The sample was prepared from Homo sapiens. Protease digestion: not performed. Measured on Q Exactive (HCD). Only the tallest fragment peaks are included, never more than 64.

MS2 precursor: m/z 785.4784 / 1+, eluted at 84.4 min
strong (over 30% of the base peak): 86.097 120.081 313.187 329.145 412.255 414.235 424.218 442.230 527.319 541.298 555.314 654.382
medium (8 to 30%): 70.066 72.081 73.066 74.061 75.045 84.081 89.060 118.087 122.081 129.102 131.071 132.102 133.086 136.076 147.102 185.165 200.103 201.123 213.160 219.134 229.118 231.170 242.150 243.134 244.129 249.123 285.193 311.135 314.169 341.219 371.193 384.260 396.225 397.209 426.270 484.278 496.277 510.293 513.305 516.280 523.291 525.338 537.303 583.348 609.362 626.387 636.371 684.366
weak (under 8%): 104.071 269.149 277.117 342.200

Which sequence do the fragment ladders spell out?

With m/z 785.4784 and charge 1+, the precursor has a neutral mass of 784.471 Da.

Here is the b series, read from the N-terminus and starting from a proton (1.007):
b2 243.134: +242.127 = maybe E + L/I, or K + N; order not shown
b3 314.169: +71.035 = A
b4 371.193: +57.024 = G
b5 442.230: +71.037 = A
b6 555.314: +113.084 = L/I
b7 654.382: +99.068 = V
From the last b ion to the whole peptide (MH+ - H2O): 113.09 = L/I

Putting the steps together: <gap 242.127>AGALVL. This is not a full sequence. Mass does not tell L from I, so L stands for either.

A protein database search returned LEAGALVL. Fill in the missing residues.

Gap 242.127 -> LE (242.127)
Peptide mass: 784.469 Da (calculated).

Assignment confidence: 0.90
Competing matches: LEQALVI (0.10)
Peak annotations (first sequence):
442.230 b5+
555.314 b6+
86.097 immonium L/I
527.319 a6+
313.187 int(AGAL)
424.218 b5-H2O+
329.145 int(EAGA)
414.235 a5+
654.382 b7+
242.150 int(GAL)
72.081 immonium V
243.134 b2+
314.169 b3+
213.160 y2-H2O+
341.219 int(GALV)
626.387 a7+
200.103 int(AGA)
537.303 b6-H2O+
371.193 b4+
231.170 y2+
636.371 b7-H2O+
132.102 y1+